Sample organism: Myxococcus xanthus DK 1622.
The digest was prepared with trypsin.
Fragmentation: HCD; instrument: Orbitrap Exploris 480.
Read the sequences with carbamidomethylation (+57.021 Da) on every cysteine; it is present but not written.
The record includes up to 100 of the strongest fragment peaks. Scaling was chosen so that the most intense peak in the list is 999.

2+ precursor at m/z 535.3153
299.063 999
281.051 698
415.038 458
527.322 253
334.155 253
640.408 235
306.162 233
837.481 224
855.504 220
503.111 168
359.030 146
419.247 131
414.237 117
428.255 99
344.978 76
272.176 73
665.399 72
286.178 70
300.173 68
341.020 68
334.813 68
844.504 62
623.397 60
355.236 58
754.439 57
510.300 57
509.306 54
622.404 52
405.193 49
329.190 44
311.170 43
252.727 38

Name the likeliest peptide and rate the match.
TALQLLNTVP [firm]

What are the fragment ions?
| m/z | ion |
|---|---|
| 527.322 | b5+ |
| 640.408 | b6+ |
| 837.481 | b8-H2O+ |
| 855.504 | b8+ |
| 414.237 | b4+ |
| 428.255 | internal LNTV |
| 286.178 | b3+ |
| 355.236 | internal LQL |
| 510.300 | b5-NH3+ |
| 509.306 | b5-H2O+ |